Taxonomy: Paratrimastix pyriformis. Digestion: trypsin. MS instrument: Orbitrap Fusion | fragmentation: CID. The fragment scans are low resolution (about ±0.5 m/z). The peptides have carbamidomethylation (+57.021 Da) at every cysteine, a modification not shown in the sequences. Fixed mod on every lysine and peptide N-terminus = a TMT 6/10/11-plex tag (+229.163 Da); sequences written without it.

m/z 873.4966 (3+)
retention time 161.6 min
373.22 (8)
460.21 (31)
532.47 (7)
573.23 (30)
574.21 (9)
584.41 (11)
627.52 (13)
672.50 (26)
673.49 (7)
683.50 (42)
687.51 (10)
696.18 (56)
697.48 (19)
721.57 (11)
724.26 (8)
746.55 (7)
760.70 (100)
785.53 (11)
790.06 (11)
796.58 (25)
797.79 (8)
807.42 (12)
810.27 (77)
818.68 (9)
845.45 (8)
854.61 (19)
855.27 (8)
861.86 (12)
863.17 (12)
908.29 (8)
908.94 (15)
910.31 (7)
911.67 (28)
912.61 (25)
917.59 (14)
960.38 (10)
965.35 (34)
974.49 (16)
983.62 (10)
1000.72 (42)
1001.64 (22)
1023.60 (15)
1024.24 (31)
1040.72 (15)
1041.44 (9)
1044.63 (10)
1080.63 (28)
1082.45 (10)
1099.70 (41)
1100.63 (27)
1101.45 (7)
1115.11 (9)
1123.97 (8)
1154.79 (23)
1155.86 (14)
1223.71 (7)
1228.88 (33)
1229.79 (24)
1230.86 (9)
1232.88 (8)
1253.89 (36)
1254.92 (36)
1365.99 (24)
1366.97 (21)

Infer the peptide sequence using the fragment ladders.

The neutral mass calculated from the precursor m/z 873.4966 and charge 3+ is 2617.468 Da.

y ions: C-terminus first, starting mass water plus a proton (19.018):
y 373.22: +354.20 = a gap, not read here
y 460.21: +86.99 = S
y 573.23: +113.02 = L/I
y 672.50: +99.27 = V
y 785.53: +113.03 = L/I
y 1000.72: +215.19 = maybe N + T, or Q + S; order not shown
y 1099.70: +98.98 = V
y 1228.88: +129.18 = E
y 1365.99: +137.11 = H
The whole peptide (MH+) lies 1252.49 above the last y ion, matching a gap, not read here

With a proton (1.007) as the starting point, the b ladder from the N-terminus reads:
b 584.41: +583.40 = a gap, not read here
b 697.48: +113.07 = L/I
b 796.58: +99.10 = V
b 911.67: +115.09 = D
b 1040.72: +129.05 = E
b 1154.79: +114.07 = N
b 1253.89: +99.10 = V

That gives [gap 583.40]LVDENVHEV[gap 215.19]LVLS[gap 354.20]; these steps do not settle the rest. Mass does not tell L from I, so L stands for either.

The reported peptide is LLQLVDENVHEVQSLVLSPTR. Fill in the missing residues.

583.40: [+229.1629]-LLQ, 583.390 by calculation
215.19: QS, 215.091 by calculation
354.20: PTR, 354.202 by calculation
Its calculated mass is 2617.464 Da, and the precursor gives 2617.468.

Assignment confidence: high
Ion assignments:
760.70: b11²⁺
810.27: b12²⁺
696.18: b10²⁺
683.50: y12²⁺
1000.72: y9
1099.70: y10
1253.89: b9
1254.92: b9 isotope
965.35: b15-H2O²⁺
1228.88: y11
460.21: y4
573.23: y5
911.67: b6
1100.63: y10 isotope
672.50: y6
796.58: b5
1229.79: y11 isotope
1365.99: y12
1154.79: b8
1001.64: y9 isotope
1366.97: y12 isotope
854.61: y15²⁺ or y8-H2O
697.48: b4
974.49: b15²⁺
1040.72: b7
1023.60: b16²⁺ or b7-NH3
1155.86: b8 isotope
917.59: b14²⁺
785.53: y7
584.41: b3
790.06: y14²⁺
1082.45: y19²⁺
983.62: y9-NH3
574.21: y5 isotope
1123.97: b18²⁺
845.45: y15-H2O²⁺
373.22: y3
724.26: y13-H2O²⁺
673.49: y6 isotope